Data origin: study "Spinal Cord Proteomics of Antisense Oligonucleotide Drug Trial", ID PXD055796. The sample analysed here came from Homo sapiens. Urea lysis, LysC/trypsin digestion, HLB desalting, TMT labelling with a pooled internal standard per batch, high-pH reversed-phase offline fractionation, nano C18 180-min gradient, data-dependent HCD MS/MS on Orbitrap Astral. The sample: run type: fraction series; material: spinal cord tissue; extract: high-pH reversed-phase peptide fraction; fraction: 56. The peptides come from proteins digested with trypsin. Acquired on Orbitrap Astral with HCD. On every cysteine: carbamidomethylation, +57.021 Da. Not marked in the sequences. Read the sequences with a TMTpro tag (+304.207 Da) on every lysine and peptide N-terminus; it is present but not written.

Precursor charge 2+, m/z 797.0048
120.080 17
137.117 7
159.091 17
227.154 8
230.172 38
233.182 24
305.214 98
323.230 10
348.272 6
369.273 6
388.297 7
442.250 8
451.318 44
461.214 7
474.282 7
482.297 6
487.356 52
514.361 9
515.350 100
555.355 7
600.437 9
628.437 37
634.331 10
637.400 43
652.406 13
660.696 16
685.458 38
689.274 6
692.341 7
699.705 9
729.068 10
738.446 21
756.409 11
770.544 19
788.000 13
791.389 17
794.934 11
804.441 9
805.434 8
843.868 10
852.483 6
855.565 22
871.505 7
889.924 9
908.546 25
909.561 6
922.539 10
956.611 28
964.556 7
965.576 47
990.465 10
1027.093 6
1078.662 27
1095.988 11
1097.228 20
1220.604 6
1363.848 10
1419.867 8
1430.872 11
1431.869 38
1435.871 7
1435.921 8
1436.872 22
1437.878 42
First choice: PLIGLGTWK
Est. probability: 50%
Competing matches: PILGLGTWK 50%
Observed mass: 1591.995 Da
Peak identities for the first candidate:
  159.091 immonium W
  305.214 whole tag
  451.318 y1
  474.282 y6-H2O 2+
  487.356 a2
  515.350 b2
  600.437 a3
  628.437 b3
  637.400 y2
  685.458 b4
  738.446 y3
  788.000 prec-H2O 2+
  855.565 b6
  908.546 y5
  956.611 b7
  965.576 y6
  1078.662 y7